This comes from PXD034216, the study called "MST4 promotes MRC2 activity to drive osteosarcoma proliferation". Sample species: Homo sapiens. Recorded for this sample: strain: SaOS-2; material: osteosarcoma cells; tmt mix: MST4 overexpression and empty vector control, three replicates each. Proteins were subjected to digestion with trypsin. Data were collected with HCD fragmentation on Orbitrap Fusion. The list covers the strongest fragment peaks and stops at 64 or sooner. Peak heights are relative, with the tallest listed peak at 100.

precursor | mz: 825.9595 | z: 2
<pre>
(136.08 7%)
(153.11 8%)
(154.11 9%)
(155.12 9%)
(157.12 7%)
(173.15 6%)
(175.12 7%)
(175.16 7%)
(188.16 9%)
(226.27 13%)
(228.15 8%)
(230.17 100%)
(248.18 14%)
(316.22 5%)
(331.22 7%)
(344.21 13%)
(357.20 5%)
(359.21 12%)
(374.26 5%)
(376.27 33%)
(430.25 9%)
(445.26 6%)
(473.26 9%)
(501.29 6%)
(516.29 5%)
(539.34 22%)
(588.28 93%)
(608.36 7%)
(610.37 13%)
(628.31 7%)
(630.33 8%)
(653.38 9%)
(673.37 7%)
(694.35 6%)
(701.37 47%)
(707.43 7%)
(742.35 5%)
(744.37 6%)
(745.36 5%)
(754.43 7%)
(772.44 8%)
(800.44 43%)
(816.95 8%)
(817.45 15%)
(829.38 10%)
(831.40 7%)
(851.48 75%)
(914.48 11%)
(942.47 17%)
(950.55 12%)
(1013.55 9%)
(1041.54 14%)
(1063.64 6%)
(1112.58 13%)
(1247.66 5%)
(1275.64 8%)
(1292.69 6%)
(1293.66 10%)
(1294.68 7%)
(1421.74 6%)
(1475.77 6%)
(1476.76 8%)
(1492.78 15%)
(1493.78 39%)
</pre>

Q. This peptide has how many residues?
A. 10 residues in total.

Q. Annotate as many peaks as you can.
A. 376.27 (y(1) +K[TMT6plex]); 539.34 (y(2) +Y); 653.38 (y(3) +N); 754.43 (y(4) +T); 851.48 (y(5) +P); 950.55 (y(6) +V); 1063.64 (y(7) +I); 344.21 (b(1) +[TMT6plex]-N); 473.26 (b(2) +E); 588.28 (b(3) +D); 701.37 (b(4) +I); 800.44 (b(5) +V); 1112.58 (b(8) +PTN); 1275.64 (b(9) +Y); 316.22 (a(1)); 445.26 (a(2)); 673.37 (a(4)); 772.44 (a(5)); 816.95 (p-18(2+)); 817.45 (p-17(2+)); 136.08 (immonium Y); 230.17 (whole tag)

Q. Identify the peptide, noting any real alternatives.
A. [TMT6plex]-NEDIVPTNYK[TMT6plex] (99%)

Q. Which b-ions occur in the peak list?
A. b1, b2, b3, b4, b5, b8 and b9.

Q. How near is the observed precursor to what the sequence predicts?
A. theoretical_mz=825.9588; error=+0.9 ppm.

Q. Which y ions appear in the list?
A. y1, y2, y3, y4, y5, y6 and y7.